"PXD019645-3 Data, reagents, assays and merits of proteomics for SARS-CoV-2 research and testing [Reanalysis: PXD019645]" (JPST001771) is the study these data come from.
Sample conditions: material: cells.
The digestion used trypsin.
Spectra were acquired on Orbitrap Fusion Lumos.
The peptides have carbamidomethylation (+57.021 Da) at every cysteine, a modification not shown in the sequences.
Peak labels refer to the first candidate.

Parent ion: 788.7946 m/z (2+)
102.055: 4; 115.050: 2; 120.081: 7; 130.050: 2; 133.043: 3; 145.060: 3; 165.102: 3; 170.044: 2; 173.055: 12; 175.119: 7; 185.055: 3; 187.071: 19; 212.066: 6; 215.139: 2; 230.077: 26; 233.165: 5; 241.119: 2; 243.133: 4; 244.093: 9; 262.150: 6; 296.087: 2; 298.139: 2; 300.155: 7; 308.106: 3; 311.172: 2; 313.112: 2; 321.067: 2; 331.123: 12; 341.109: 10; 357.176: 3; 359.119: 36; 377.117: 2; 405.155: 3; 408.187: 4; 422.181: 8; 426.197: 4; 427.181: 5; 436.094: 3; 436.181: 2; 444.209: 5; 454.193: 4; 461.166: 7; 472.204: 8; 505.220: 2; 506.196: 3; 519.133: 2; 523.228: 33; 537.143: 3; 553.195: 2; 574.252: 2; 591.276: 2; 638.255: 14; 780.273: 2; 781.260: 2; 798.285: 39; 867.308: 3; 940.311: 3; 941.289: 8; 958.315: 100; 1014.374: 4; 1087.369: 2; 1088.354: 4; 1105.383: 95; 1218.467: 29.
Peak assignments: immonium E (102.055), internal GG (115.050), immonium F (120.081), immonium C(cam) (133.043), a2+ (145.060), b2+ (173.055), y1+ (175.119), internal GE (187.071), b3-H2O+ (212.066), internal EL-CO (215.139), b3+ (230.077), internal EL (243.133), internal GGE (244.093), y2+ (262.150), internal GEL (300.155), internal FC (308.106), internal CC (321.067), a4+ (331.123), b4-H2O+ (341.109), internal GGEL (357.176), b4+ (359.119), y3-NH3+ (405.155), y3+ (422.181), internal CCD (436.094), a5+ (444.209), b5-H2O+ (454.193), b5+ (472.204), y4-H2O+ (505.220), y4+ (523.228), internal CCDT (537.143), y8++ (553.195), y5+ (638.255), precursor-NH3++ (780.273), y6-NH3+ (781.260), y6+ (798.285), y7-H2O+ (940.311), y7-NH3+ (941.289), y7+ (958.315), y8-H2O+ (1087.369), y8-NH3+ (1088.354), y8+ (1105.383), y9+ (1218.467)
Ranking:
#1 DGGELFCCDTCSR - 99%
Formula: C60H93N19O25S3; Neutral mass: 1575.575 Da